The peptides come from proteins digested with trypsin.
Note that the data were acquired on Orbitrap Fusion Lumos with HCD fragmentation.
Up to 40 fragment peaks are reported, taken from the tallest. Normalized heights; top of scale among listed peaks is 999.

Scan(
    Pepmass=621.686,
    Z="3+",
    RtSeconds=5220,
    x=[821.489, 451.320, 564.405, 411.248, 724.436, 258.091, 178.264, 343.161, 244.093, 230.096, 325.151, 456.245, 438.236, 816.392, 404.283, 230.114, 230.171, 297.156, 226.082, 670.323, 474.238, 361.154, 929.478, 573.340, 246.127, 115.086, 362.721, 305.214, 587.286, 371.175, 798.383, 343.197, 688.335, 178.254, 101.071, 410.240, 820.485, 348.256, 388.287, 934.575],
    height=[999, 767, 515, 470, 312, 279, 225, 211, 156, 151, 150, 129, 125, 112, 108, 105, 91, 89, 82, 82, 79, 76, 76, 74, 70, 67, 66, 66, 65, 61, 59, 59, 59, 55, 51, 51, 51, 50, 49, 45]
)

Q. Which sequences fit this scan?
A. ENVIMTQILPC(+57.02)IK(+304.21)
Certainty: confident

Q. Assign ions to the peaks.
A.
y1	451.32
y2	564.41
y3	724.44
y3++	362.72
y4	821.49
y4++	411.25
y5	934.58
b2	244.09
b3	343.16
b4	456.25
b5	587.29
b6	688.34
b7	816.39
b8	929.48
b2-H2O	226.08
b3-H2O	325.15
b4-H2O	438.24
b6-H2O	670.32
b7-H2O	798.38
PC(+57.02)-CO internal	230.10
TQ internal	230.11
PC(+57.02) internal	258.09
TQI internal	343.20
MTQ internal	361.15
LPC(+57.02) internal	371.18
IMTQ internal	474.24
Q immonium	101.07
whole tag	305.21

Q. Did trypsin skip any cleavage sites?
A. None were missed.

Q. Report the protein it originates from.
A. Serine/threonine-protein phosphatase 2A 65 kDa regulatory subunit A alpha isoform (Ppp2r1a, Q76MZ3), residues 319 to 331.

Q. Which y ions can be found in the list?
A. y1, y2, y3, y4 and y5.